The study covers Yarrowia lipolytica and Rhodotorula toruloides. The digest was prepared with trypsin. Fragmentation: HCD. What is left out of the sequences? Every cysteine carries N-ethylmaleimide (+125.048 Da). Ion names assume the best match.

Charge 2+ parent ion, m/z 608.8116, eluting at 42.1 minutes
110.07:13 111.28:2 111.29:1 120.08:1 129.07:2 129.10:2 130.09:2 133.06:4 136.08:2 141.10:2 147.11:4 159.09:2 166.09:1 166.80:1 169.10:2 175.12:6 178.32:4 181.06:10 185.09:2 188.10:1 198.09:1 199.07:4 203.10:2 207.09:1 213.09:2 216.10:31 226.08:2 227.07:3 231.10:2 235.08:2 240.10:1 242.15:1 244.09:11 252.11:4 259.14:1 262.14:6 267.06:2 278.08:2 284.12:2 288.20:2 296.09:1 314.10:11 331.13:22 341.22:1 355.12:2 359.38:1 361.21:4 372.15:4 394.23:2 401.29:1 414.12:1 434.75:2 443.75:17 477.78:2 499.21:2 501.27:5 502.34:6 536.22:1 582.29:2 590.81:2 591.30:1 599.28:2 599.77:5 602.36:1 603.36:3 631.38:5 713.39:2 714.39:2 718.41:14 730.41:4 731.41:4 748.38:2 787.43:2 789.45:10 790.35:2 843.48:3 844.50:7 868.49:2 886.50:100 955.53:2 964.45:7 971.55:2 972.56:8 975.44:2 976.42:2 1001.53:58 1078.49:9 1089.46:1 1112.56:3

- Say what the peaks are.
  y1 +R 175.12, y2 +L 288.20, y3 +L 401.29, y4 +T 502.34, y5 +E 631.38, y6 +S 718.41, y7 +A 789.45, y8 +P 886.50, y8^2 443.75, y9 +D 1001.53, y9^2 501.27, b2 +SQ 216.10, b3 +D 331.13, b5 +PA 499.21, y8-18 868.49, y8-18^2 434.75, y10-17 1112.56, b2-18 198.09, b2-17 199.07, b3-17 314.10, a2 188.10, internal PA-28 141.10, internal PA 169.10, internal DP-28 185.09, internal ET-28 203.10, internal DP 213.09, internal ET 231.10, internal DPA 284.12

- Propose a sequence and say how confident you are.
  1. SQDPASETLLR (confidence 99%)
Probable second peptide in the scan: DQQLQQIVDK, 2+, precursor 607.82. Ions: y1 147.11, b2 244.09, y2 262.14, y3 361.21, b3 372.15, y6 730.41, y8 971.55